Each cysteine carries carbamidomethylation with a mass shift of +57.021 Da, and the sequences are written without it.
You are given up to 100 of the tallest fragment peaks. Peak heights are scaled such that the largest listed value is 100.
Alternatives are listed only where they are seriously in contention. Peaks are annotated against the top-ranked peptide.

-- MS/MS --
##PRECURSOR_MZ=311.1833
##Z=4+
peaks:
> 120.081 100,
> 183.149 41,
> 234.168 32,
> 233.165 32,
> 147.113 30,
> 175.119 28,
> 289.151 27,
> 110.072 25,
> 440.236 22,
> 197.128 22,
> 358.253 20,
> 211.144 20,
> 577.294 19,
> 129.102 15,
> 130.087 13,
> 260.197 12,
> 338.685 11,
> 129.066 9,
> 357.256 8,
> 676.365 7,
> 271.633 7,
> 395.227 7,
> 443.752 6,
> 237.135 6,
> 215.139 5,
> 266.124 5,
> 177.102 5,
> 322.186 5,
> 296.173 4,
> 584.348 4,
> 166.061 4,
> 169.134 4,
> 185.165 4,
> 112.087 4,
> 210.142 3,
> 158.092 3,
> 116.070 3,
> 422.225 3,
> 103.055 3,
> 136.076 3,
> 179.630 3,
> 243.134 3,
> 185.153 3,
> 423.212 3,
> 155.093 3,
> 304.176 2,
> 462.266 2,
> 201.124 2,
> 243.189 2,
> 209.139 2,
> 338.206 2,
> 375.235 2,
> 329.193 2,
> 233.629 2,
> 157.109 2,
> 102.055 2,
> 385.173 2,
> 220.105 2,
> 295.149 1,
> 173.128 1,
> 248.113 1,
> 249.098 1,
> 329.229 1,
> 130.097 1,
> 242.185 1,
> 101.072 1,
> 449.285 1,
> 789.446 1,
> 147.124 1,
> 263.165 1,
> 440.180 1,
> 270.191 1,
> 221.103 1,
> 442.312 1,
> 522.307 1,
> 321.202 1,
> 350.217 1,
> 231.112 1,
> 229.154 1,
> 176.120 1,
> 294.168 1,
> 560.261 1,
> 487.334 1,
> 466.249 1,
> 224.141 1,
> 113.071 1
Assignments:
mz,ion
101.072,imm(Q)
102.055,a(1)
110.072,imm(H)
112.087,imm(R-NH3)
157.109,y(1)-H2O
158.092,y(1)-NH3
175.119,y(1)
176.120,y(1) 13C
215.139,a(2)
243.134,b(2)
289.151,y(4)²⁺
294.168,y(2)-H2O
295.149,y(2)-NH3
296.173,y(7)³⁺
338.206,b(3)-H2O
338.685,y(5)²⁺
350.217,internal-LVH
395.227,y(6)²⁺
422.225,y(3)-H2O
423.212,y(3)-NH3
440.236,y(3)
443.752,y(7)²⁺
577.294,y(4)
676.365,y(5)
789.446,y(6)
Match: EILPLVHQHR (prob. 99%)
Chemical formula: C56H92N18O14
Precursor error: +0.0 ppm
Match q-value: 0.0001
Protein match: Acetyl-CoA carboxylase (NCU08535, Q7SBL5)

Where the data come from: Organism(s): Neurospora crassa. Conditions of this sample: strain: FGSC 2489; genotype: wild type; medium: Vogel's salts, pre-grown on 2% sucrose; treatment: glucomannodextrins; dose: 2 mM; time: 2 minute. The digest was prepared with trypsin. The mass spectrometer was Q Exactive.